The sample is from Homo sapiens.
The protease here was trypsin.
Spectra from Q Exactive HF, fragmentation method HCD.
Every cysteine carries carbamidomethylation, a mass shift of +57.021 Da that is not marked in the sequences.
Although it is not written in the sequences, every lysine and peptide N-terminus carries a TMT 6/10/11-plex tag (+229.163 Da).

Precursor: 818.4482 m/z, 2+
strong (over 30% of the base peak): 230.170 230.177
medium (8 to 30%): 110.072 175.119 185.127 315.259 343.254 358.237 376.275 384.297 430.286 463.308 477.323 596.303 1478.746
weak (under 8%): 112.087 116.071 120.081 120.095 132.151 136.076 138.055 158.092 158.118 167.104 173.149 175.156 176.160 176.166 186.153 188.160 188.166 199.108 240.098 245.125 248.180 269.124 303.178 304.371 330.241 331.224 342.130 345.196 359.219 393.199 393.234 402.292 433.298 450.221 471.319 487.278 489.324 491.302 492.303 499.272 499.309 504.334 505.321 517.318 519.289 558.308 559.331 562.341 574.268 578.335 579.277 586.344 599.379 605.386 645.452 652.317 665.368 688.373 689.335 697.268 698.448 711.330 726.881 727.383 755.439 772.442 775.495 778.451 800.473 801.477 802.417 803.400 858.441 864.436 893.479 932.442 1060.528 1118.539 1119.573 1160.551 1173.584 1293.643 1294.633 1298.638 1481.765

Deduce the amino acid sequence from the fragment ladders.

From precursor m/z 818.4482 and charge 2+, the neutral mass comes to 1634.882 Da.

y series, C-terminal end first, starting from the mass of water plus a proton (19.018):
y1 376.275: +357.257 = K(+229.16)
y2 463.308: +87.033 = S
y3 578.335: +115.027 = D
y4 665.368: +87.033 = S
y5 778.451: +113.083 = L/I
y6 893.479: +115.028 = D
y8 1119.573: +226.094 = a gap that could be E + P
y10 1293.643: +174.070 = tentatively S + S
MH+ - last y ion: 342.25 = L/I with the terminal +229.16

Starting from a proton (1.007), the b series reads from the N-terminus:
b1 343.254: +342.247 = L/I with the terminal +229.16
b2 430.286: +87.032 = S
b3 517.318: +87.032 = S
b(n) 858.441: +341.123 = a gap (residues unknown)
b(n) 1173.584: +315.143 = a gap (residues unknown)
How far from the last b ion to MH+ minus water? 444.29 = a gap that could be K(+229.16) + S

Combined: LSS{226.094}DLSDSK. These steps give only the mass of each gap. Each L may be isoleucine.

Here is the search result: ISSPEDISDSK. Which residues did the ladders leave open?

226.094 = PE (calculated 226.095)
Whole peptide: calculated 1634.877 Da, measured 1634.882.

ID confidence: 99%
Peak labels:
230.170  whole tag
315.259  a1
342.130  int. PED
343.254  b1
376.275  y1
402.292  a2
430.286  b2
463.308  y2
489.324  a3
499.309  b3-H2O
517.318  b3
578.335  y3
665.368  y4
778.451  y5
858.441  b6
893.479  y6
1119.573  y8
1173.584  b9
1293.643  y10